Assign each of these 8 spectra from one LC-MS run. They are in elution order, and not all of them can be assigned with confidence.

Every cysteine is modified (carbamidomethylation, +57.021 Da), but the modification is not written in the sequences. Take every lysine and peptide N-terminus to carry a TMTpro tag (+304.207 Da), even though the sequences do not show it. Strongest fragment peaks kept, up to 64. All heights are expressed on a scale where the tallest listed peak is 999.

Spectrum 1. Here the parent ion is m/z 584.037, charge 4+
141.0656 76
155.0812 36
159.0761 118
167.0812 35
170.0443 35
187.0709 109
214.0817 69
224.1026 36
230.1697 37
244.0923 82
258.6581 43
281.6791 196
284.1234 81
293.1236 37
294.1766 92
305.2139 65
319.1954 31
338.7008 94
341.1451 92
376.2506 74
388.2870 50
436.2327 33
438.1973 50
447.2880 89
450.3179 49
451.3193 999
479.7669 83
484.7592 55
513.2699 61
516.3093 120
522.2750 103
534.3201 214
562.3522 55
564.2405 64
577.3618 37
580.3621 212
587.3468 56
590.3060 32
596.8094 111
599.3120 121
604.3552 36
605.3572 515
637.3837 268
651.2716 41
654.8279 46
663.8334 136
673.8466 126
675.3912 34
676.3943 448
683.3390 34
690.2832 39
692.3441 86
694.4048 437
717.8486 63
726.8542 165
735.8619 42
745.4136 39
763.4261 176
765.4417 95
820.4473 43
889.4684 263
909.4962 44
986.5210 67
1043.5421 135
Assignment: AASAASGS(ph)PGPGEGSAGGEK [confident, 99%]
Peak labels:
141.0656 76 AS-18 internal
155.0812 36 PG internal
159.0761 118 AS internal
167.0812 35 none
170.0443 35 none
187.0709 109 GE internal
214.0817 69 none
224.1026 36 none
230.1697 37 none
244.0923 82 GEG internal
258.6581 43 none
281.6791 196 y2-18^2+
284.1234 81 PGE internal
293.1236 37 none
294.1766 92 none
305.2139 65 cleaved tag
319.1954 31 y3^2+
338.7008 94 y4-18^2+
341.1451 92 GPGE internal
376.2506 74 b1
388.2870 50 none
436.2327 33 none
438.1973 50 PGPGE internal
447.2880 89 b2
450.3179 49 none
451.3193 999 y1
479.7669 83 none
484.7592 55 none
513.2699 61 none
516.3093 120 b3-18
522.2750 103 none
534.3201 214 b3
562.3522 55 y2-18
564.2405 64 none
577.3618 37 a4
580.3621 212 y2
587.3468 56 b4-18
590.3060 32 none
596.8094 111 y10^2+
599.3120 121 none
604.3552 36 none
605.3572 515 b4
637.3837 268 y3
651.2716 41 none
654.8279 46 none
663.8334 136 none
673.8466 126 y12^2+
675.3912 34 none
676.3943 448 b5
683.3390 34 none
690.2832 39 none
692.3441 86 none
694.4048 437 y4
717.8486 63 none
726.8542 165 none
735.8619 42 none
745.4136 39 b6-18
763.4261 176 b6
765.4417 95 y5
820.4473 43 b7
889.4684 263 b8-98
909.4962 44 y7
986.5210 67 b9-98
1043.5421 135 b10-98

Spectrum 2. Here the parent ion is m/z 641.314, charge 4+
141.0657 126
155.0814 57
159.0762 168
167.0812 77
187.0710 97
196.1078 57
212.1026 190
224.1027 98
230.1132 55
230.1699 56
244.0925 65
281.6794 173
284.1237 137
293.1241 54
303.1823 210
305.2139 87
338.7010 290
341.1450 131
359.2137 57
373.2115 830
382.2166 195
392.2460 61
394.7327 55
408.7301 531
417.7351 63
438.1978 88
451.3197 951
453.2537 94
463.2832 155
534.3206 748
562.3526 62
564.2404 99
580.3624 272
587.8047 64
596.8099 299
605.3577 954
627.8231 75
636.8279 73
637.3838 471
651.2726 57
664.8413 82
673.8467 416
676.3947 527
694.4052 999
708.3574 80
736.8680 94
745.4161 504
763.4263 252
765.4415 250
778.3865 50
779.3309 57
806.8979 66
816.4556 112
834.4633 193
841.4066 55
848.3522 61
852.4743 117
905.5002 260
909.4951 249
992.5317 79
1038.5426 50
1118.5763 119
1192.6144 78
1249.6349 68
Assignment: SAAAASAASGS(ph)PGPGEGSAGGEK [confident, 98%]
Peak labels:
141.0657 126 AS-18 internal
155.0814 57 PG internal
159.0762 168 AS internal
167.0812 77 none
187.0710 97 GE internal
196.1078 57 none
212.1026 190 GPG internal
224.1027 98 none
230.1132 55 AAS internal
230.1699 56 none
244.0925 65 GEG internal
281.6794 173 y2-18^2+
284.1237 137 PGE internal
293.1241 54 none
303.1823 210 none
305.2139 87 cleaved tag
338.7010 290 y4-18^2+
341.1450 131 GPGE internal
359.2137 57 none
373.2115 830 none
382.2166 195 none
392.2460 61 b1
394.7327 55 none
408.7301 531 none
417.7351 63 y6-18^2+
438.1978 88 PGPGE internal
451.3197 951 y1
453.2537 94 none
463.2832 155 b2
534.3206 748 b3
562.3526 62 y2-18
564.2404 99 none
580.3624 272 y2
587.8047 64 y10-18^2+
596.8099 299 y10^2+
605.3577 954 b4
627.8231 75 none
636.8279 73 none
637.3838 471 y3
651.2726 57 none
664.8413 82 y12-18^2+
673.8467 416 y12^2+
676.3947 527 b5
694.4052 999 y4
708.3574 80 y13-98^2+
736.8680 94 y14-98^2+
745.4161 504 b6-18
763.4263 252 b6
765.4415 250 y5
778.3865 50 none
779.3309 57 none
806.8979 66 none
816.4556 112 b7-18
834.4633 193 b7
841.4066 55 none
848.3522 61 none
852.4743 117 y6
905.5002 260 b8
909.4951 249 y7
992.5317 79 b9
1038.5426 50 y8
1118.5763 119 b11-98
1192.6144 78 y10
1249.6349 68 y11

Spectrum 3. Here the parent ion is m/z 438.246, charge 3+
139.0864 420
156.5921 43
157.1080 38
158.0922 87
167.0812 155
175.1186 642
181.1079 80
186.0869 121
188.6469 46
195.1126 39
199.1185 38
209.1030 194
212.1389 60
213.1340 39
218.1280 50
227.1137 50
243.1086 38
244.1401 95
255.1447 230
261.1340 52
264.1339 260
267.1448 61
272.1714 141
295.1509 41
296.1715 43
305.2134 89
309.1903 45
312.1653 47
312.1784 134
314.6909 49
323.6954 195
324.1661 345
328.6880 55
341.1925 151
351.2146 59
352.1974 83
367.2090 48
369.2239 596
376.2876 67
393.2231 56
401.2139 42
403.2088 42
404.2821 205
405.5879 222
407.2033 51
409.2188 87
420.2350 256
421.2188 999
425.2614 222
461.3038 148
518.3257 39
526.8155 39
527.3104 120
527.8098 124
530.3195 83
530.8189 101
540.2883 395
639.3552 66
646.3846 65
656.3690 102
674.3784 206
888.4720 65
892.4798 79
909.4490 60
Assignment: VGGS(-h2o)SVDLHR [possible, 45%]; else VGGSS(-h2o)VDLHR [possible, 40%]
Peak labels (best match):
139.0864 420 none
156.5921 43 y2^2+
157.1080 38 y1-18
158.0922 87 y1-17
167.0812 155 none
175.1186 642 y1
181.1079 80 none
186.0869 121 none
188.6469 46 none
195.1126 39 none
199.1185 38 none
209.1030 194 none
212.1389 60 none
213.1340 39 y3^2+
218.1280 50 none
227.1137 50 none
243.1086 38 none
244.1401 95 none
255.1447 230 none
261.1340 52 none
264.1339 260 none
267.1448 61 none
272.1714 141 none
295.1509 41 y2-17
296.1715 43 none
305.2134 89 cleaved tag
309.1903 45 none
312.1653 47 none
312.1784 134 y2
314.6909 49 none
323.6954 195 none
324.1661 345 none
328.6880 55 none
341.1925 151 none
351.2146 59 none
352.1974 83 none
367.2090 48 none
369.2239 596 none
376.2876 67 a1
393.2231 56 none
401.2139 42 none
403.2088 42 none
404.2821 205 b1
405.5879 222 none
407.2033 51 none
409.2188 87 none
420.2350 256 none
421.2188 999 none
425.2614 222 y3
461.3038 148 b2
518.3257 39 b3
526.8155 39 none
527.3104 120 none
527.8098 124 none
530.3195 83 none
530.8189 101 none
540.2883 395 y4
639.3552 66 y5
646.3846 65 a5
656.3690 102 b5-18
674.3784 206 b5
888.4720 65 b7
892.4798 79 none
909.4490 60 y9

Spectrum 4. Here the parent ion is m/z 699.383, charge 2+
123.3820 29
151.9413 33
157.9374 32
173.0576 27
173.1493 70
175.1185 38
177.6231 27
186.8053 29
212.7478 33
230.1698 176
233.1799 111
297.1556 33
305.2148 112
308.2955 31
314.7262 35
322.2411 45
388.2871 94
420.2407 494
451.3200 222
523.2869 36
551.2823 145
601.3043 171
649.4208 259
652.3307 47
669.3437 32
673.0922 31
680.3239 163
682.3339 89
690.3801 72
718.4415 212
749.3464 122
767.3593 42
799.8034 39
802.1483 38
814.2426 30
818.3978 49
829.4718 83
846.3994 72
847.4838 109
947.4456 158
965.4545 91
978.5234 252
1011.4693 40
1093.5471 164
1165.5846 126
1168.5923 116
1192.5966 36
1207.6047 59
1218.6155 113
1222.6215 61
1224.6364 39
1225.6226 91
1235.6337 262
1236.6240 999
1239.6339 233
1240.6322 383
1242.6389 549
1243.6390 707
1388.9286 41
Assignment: DMES(-h2o)PTK [probable, 85%]; else another sequence or form [unlikely, 15%]
Peak labels:
123.3820 29 none
151.9413 33 none
157.9374 32 none
173.0576 27 none
173.1493 70 none
175.1185 38 none
177.6231 27 none
186.8053 29 none
212.7478 33 none
230.1698 176 none
233.1799 111 none
297.1556 33 none
305.2148 112 cleaved tag
308.2955 31 none
314.7262 35 none
322.2411 45 none
388.2871 94 none
420.2407 494 b1
451.3200 222 y1
523.2869 36 a2
551.2823 145 b2
601.3043 171 none
649.4208 259 y3
652.3307 47 a3
669.3437 32 none
673.0922 31 none
680.3239 163 b3
682.3339 89 none
690.3801 72 parent-18^2+
718.4415 212 y4
749.3464 122 b4
767.3593 42 none
799.8034 39 none
802.1483 38 none
814.2426 30 none
818.3978 49 a5
829.4718 83 y5-18
846.3994 72 b5
847.4838 109 y5
947.4456 158 b6
965.4545 91 none
978.5234 252 y6
1011.4693 40 none
1093.5471 164 none
1165.5846 126 none
1168.5923 116 none
1192.5966 36 none
1207.6047 59 none
1218.6155 113 none
1222.6215 61 none
1224.6364 39 none
1225.6226 91 none
1235.6337 262 none
1236.6240 999 none
1239.6339 233 none
1240.6322 383 none
1242.6389 549 none
1243.6390 707 none
1388.9286 41 none

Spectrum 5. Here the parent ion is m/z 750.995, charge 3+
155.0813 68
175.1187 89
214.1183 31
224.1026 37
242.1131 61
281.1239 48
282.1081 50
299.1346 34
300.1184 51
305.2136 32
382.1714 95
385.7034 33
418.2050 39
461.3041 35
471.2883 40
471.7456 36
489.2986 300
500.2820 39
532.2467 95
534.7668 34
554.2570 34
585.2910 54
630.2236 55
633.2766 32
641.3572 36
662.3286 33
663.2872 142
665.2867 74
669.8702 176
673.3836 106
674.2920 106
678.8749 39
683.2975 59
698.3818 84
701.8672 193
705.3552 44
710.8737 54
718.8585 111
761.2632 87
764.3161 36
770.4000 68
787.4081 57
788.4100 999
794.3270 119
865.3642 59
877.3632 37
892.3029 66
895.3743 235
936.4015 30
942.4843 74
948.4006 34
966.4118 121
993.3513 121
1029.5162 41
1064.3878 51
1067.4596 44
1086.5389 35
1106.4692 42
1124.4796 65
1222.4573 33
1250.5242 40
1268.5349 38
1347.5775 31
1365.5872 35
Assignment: PSPSDPGSGTATMMNSSS(ph)R [unlikely, 35%]; else PSPSDPGSGTATMMNSS(ph)SR [unlikely, 30%]; else PSPSDPGSGTATMMNS(ph)SSR [unlikely, 30%]
Peak labels (best match):
155.0813 68 PG internal
175.1187 89 y1
214.1183 31 none
224.1026 37 PGS-18 internal
242.1131 61 PGS internal
281.1239 48 none
282.1081 50 PSD-18 internal
299.1346 34 PGSG internal
300.1184 51 PSD internal
305.2136 32 cleaved tag
382.1714 95 none
385.7034 33 none
418.2050 39 y4-98
461.3041 35 a2
471.2883 40 b2-18
471.7456 36 none
489.2986 300 b2
500.2820 39 none
532.2467 95 y5-98
534.7668 34 none
554.2570 34 none
585.2910 54 none
630.2236 55 y5
633.2766 32 none
641.3572 36 none
662.3286 33 none
663.2872 142 y6-98
665.2867 74 none
669.8702 176 none
673.3836 106 b4
674.2920 106 none
678.8749 39 none
683.2975 59 y14-98^2+
698.3818 84 none
701.8672 193 none
705.3552 44 none
710.8737 54 none
718.8585 111 none
761.2632 87 y6
764.3161 36 none
770.4000 68 b5-18
787.4081 57 none
788.4100 999 b5
794.3270 119 y7-98
865.3642 59 none
877.3632 37 none
892.3029 66 y7
895.3743 235 y8-98
936.4015 30 none
942.4843 74 b7
948.4006 34 none
966.4118 121 y9-98
993.3513 121 y8
1029.5162 41 b8
1064.3878 51 y9
1067.4596 44 y10-98
1086.5389 35 b9
1106.4692 42 none
1124.4796 65 y11-98
1222.4573 33 y11
1250.5242 40 none
1268.5349 38 y13-98
1347.5775 31 none
1365.5872 35 y14-98

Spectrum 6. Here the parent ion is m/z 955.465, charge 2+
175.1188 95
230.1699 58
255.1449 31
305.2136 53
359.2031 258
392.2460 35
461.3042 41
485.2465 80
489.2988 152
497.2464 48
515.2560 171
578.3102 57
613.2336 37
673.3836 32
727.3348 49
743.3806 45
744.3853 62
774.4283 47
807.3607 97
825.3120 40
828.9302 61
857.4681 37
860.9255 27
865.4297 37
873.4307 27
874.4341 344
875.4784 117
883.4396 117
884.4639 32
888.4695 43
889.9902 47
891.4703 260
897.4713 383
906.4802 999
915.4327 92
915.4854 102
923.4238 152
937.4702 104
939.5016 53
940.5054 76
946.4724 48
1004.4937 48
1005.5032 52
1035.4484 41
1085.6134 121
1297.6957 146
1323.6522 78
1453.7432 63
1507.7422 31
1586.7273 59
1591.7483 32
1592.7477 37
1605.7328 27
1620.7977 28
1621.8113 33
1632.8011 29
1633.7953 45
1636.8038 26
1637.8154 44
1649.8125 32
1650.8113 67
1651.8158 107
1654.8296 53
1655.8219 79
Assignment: PSPSTTPLPDSS(ph)PSR [probable, 90%]; else PSPSTTPLPDS(ph)SPSR [unlikely, 10%]
Peak labels (best match):
175.1188 95 y1
230.1699 58 none
255.1449 31 none
305.2136 53 cleaved tag
359.2031 258 y3
392.2460 35 none
461.3042 41 a2
485.2465 80 none
489.2988 152 b2
497.2464 48 none
515.2560 171 y5-98
578.3102 57 none
613.2336 37 y5
673.3836 32 b4
727.3348 49 y7-98
743.3806 45 none
744.3853 62 none
774.4283 47 b5
807.3607 97 none
825.3120 40 y7
828.9302 61 none
857.4681 37 b6-18
860.9255 27 none
865.4297 37 none
873.4307 27 none
874.4341 344 none
875.4784 117 b6
883.4396 117 none
884.4639 32 none
888.4695 43 none
889.9902 47 none
891.4703 260 none
897.4713 383 none
906.4802 999 parent-98^2+
915.4327 92 none
915.4854 102 none
923.4238 152 none
937.4702 104 y9-98
939.5016 53 none
940.5054 76 none
946.4724 48 none
1004.4937 48 none
1005.5032 52 none
1035.4484 41 y9
1085.6134 121 b8
1297.6957 146 b10
1323.6522 78 y13-98
1453.7432 63 b12-98
1507.7422 31 none
1586.7273 59 none
1591.7483 32 none
1592.7477 37 none
1605.7328 27 none
1620.7977 28 none
1621.8113 33 none
1632.8011 29 none
1633.7953 45 none
1636.8038 26 none
1637.8154 44 none
1649.8125 32 none
1650.8113 67 none
1651.8158 107 none
1654.8296 53 none
1655.8219 79 none

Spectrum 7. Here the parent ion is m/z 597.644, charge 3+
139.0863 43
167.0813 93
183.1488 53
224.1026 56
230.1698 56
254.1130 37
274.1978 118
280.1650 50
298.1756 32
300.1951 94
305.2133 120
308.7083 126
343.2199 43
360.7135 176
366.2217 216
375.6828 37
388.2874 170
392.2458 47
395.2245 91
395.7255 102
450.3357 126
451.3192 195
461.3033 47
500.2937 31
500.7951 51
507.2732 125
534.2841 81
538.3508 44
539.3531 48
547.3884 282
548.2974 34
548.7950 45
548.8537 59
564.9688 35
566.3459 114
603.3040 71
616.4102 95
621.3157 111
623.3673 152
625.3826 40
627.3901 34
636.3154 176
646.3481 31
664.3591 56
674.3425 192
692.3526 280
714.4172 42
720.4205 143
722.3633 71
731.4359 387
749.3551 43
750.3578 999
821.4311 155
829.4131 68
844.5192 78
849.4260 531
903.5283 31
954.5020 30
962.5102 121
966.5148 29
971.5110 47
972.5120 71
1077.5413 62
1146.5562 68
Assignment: GGDSAPLS(ph)PGDK at M+2 [probable, 85%]; else another sequence or form [unlikely, 15%]
Peak labels:
139.0863 43 none
167.0813 93 none
183.1488 53 none
224.1026 56 none
230.1698 56 none
254.1130 37 none
274.1978 118 none
280.1650 50 none
298.1756 32 none
300.1951 94 none
305.2133 120 cleaved tag
308.7083 126 none
343.2199 43 none
360.7135 176 y4^2+
366.2217 216 none
375.6828 37 none
388.2874 170 none
392.2458 47 none
395.2245 91 y5-98^2+
395.7255 102 y5-98^2+ isotope
450.3357 126 none
451.3192 195 y1
461.3033 47 none
500.2937 31 y7-98^2+
500.7951 51 y7-98^2+ isotope
507.2732 125 none
534.2841 81 b3
538.3508 44 none
539.3531 48 none
547.3884 282 none
548.2974 34 none
548.7950 45 none
548.8537 59 none
564.9688 35 none
566.3459 114 y2
603.3040 71 b4-18
616.4102 95 none
621.3157 111 b4
623.3673 152 y3
625.3826 40 none
627.3901 34 none
636.3154 176 none
646.3481 31 none
664.3591 56 a5
674.3425 192 b5-18
692.3526 280 b5
714.4172 42 none
720.4205 143 y4
722.3633 71 none
731.4359 387 none
749.3551 43 none
750.3578 999 none
821.4311 155 none
829.4131 68 none
844.5192 78 none
849.4260 531 none
903.5283 31 none
954.5020 30 none
962.5102 121 none
966.5148 29 none
971.5110 47 b8-98
972.5120 71 b8-98 isotope
1077.5413 62 none
1146.5562 68 none

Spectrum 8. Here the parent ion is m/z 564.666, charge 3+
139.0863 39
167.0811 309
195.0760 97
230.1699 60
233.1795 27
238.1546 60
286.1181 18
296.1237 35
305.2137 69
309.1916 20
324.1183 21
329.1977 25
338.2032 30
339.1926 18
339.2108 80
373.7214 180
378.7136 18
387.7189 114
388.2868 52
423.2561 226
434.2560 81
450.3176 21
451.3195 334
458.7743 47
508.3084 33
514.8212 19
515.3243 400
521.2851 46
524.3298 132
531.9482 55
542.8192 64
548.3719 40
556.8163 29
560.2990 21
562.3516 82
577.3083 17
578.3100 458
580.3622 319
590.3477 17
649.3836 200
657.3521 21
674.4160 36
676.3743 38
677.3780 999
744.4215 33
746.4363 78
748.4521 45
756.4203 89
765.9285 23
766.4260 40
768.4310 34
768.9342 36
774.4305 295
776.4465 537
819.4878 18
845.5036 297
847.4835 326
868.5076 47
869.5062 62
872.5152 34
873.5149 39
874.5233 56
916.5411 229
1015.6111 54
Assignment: ESGVVAVS(-h2o)PEK [probable, 90%]
Peak labels:
139.0863 39 S(-h2o)P-28 internal
167.0811 309 S(-h2o)P internal
195.0760 97 none
230.1699 60 none
233.1795 27 none
238.1546 60 none
286.1181 18 none
296.1237 35 S(-h2o)PE internal
305.2137 69 cleaved tag
309.1916 20 none
324.1183 21 none
329.1977 25 none
338.2032 30 none
339.1926 18 none
339.2108 80 y3^2+
373.7214 180 y4^2+
378.7136 18 none
387.7189 114 none
388.2868 52 none
423.2561 226 y5^2+
434.2560 81 b1
450.3176 21 none
451.3195 334 y1
458.7743 47 y6^2+
508.3084 33 y7^2+
514.8212 19 none
515.3243 400 none
521.2851 46 b2
524.3298 132 none
531.9482 55 none
542.8192 64 none
548.3719 40 none
556.8163 29 none
560.2990 21 b3-18
562.3516 82 y2-18
577.3083 17 none
578.3100 458 b3
580.3622 319 y2
590.3477 17 none
649.3836 200 a4
657.3521 21 none
674.4160 36 none
676.3743 38 none
677.3780 999 b4
744.4215 33 none
746.4363 78 y4
748.4521 45 a5
756.4203 89 none
765.9285 23 none
766.4260 40 none
768.4310 34 none
768.9342 36 none
774.4305 295 none
776.4465 537 b5
819.4878 18 a6
845.5036 297 y5
847.4835 326 b6
868.5076 47 none
869.5062 62 none
872.5152 34 none
873.5149 39 none
874.5233 56 none
916.5411 229 y6
1015.6111 54 y7

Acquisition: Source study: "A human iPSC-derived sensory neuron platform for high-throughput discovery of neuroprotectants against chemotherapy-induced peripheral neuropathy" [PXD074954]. The sample was taken from Homo sapiens. Protease: trypsin. Run on Orbitrap Ascend, fragmented with HCD.